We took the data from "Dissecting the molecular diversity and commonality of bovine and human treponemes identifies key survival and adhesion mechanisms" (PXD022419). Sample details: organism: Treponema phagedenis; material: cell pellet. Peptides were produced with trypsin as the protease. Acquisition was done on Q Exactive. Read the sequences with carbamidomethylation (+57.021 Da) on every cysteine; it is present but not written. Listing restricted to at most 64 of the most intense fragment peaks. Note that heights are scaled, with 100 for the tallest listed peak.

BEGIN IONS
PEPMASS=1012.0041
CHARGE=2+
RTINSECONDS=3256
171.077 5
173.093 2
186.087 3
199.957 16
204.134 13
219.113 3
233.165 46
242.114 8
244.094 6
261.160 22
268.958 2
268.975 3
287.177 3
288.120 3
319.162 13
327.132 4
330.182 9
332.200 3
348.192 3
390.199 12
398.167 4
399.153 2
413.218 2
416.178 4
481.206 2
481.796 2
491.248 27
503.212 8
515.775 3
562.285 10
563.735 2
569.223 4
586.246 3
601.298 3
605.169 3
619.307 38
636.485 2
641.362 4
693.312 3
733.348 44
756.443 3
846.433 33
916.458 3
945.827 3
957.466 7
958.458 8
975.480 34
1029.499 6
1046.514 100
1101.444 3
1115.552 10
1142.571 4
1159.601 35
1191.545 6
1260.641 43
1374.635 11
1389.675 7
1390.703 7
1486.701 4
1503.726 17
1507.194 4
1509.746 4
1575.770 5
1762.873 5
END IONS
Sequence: FISTANETIAELNGATADGK
Assignment confidence: 0.99
Modifications: none
Theoretical neutral mass: 2021.9906 Da
Error: +1.5 ppm
Explained intensity: 77%
Bond coverage: 16 of 19
Order not shown by the fragments: F1-I2, T4-A5, G19-K20
Peak identities: {"173.093": "internal TA", "186.087": "internal AN", "204.134": "y2", "233.165": "a2", "244.094": "internal NE", "261.160": "b2", "288.120": "internal TAD", "319.162": "y3", "330.182": "b3-H2O", "348.192": "b3", "390.199": "y4", "416.178": "internal TANE", "491.248": "y5", "562.285": "y6", "601.298": "y7-H2O", "619.307": "y7", "733.348": "y8", "846.433": "y9", "957.466": "y10-H2O", "958.458": "y10-NH3", "975.480": "y10", "1046.514": "y11", "1142.571": "y12-NH3", "1159.601": "y12", "1260.641": "y13", "1389.675": "y14", "1486.701": "y15-NH3", "1503.726": "y15"}